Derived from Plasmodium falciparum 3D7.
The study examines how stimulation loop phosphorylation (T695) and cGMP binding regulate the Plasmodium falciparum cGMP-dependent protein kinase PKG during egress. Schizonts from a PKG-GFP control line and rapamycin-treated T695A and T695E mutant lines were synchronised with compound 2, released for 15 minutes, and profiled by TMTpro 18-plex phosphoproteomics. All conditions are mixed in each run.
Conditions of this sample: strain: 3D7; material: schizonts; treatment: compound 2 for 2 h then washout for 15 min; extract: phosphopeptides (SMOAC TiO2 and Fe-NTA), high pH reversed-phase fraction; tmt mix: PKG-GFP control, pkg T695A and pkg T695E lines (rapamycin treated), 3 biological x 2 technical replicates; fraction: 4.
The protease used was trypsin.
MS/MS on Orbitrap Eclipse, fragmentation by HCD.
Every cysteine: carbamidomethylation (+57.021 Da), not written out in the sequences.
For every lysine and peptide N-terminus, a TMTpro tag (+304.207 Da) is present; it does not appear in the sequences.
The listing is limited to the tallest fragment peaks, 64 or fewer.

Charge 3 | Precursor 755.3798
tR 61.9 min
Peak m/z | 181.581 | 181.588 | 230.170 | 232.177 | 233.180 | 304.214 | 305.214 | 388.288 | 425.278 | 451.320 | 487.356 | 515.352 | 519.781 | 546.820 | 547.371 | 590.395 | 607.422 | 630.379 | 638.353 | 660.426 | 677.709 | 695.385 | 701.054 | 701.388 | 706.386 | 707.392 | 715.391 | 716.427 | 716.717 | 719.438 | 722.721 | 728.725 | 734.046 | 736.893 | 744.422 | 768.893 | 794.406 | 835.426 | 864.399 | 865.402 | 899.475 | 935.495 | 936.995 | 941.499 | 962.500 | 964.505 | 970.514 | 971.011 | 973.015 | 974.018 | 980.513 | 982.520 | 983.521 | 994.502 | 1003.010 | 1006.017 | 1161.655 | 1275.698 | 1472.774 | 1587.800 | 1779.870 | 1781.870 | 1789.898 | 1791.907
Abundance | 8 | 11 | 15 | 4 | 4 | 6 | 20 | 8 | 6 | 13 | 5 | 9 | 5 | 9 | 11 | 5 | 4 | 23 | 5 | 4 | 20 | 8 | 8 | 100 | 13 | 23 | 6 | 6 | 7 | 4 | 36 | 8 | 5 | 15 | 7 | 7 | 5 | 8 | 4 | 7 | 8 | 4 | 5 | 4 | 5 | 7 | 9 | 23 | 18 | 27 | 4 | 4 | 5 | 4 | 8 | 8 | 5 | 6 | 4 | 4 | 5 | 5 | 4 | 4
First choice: PLDNM(ox)NS(ph)NELERK
Certainty: secure
Mods: oxidation on M5 and phosphorylation on S7
Formula: C79[13C]14H157N22[15N]4O34PS
Calculated mass: 2263.1165 Da
Mass error: +0.5 ppm
Cleavages seen: 7 of 12
Source protein: Uncharacterized protein (PF3D7_0924400, Q8I2R3)
Protein's organism: Plasmodium falciparum
Measured neutral mass: 2263.118 Da
Order taken from the database: P1-L2, M5-S7, N8-E9, L10-E11
Ions assigned: 722.721: precursor-H3PO4(3+), 630.379: b3, 305.214: tag ion, 451.320: y1, 515.352: b2, 546.820: y6(2+), 768.893: y10-H3PO4(2+), 744.422: b4, 1275.698: y8-H3PO4, 304.214: y2(2+), 716.427: a4, 425.278: y4(2+), 638.353: y8-H3PO4(2+), 1161.655: y7-H3PO4, 734.046: precursor-CH4SO(3+), 487.356: a2, 590.395: y2-NH3, 719.438: y3-NH3, 607.422: y2, 941.499: b6-CH4SO